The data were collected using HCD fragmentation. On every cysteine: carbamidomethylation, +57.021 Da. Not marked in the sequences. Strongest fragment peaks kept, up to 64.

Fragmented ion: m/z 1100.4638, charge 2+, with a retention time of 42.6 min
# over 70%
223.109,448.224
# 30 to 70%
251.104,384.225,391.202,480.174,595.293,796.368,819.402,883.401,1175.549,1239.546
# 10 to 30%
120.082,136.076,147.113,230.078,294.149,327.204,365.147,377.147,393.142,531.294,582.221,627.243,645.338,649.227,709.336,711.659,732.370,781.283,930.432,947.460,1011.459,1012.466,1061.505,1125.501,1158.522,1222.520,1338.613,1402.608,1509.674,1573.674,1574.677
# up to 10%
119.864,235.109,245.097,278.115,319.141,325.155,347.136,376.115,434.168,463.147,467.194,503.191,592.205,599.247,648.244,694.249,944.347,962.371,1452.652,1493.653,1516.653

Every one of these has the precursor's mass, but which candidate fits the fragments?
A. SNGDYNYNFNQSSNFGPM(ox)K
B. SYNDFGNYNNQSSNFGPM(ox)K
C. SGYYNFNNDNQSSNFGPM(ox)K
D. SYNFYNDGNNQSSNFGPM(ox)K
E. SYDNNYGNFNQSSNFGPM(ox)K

B, peptide SYNDFGNYNNQSSNFGPM(ox)K.

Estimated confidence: very high
Annotated peaks: 120.082: imm. F; 136.076: imm. Y; 147.113: y1; 223.109: a2; 230.078: internal-ND; 245.097: internal-PM(ox); 251.104: b2; 278.115: internal-YN; 294.149: y2; 319.141: internal-FGN; 327.204: y3-CH4SO; 347.136: b3-H2O; 365.147: b3; 377.147: internal-NDF; 384.225: y4-CH4SO; 391.202: y3; 393.142: internal-YND; 434.168: internal-NDFG; 448.224: y4; 463.147: b4-NH3; 480.174: b4; 531.294: y5-CH4SO; 595.293: y5; 599.247: a5; 627.243: b5; 645.338: y6-CH4SO; 709.336: y6; 732.370: y7-CH4SO; 781.283: b7-NH3; 796.368: y7; 819.402: y8-CH4SO; 883.401: y8; 944.347: b8-NH3; 947.460: y9-CH4SO; 1011.459: y9; 1012.466: y9 iso1; 1061.505: y10-CH4SO; 1125.501: y10; 1175.549: y11-CH4SO; 1222.520: y11-NH3; 1239.546: y11; 1338.613: y12-CH4SO; 1402.608: y12; 1452.652: y13-CH4SO; 1509.674: y14-CH4SO; 1516.653: y13; 1573.674: y14; 1574.677: y14 iso1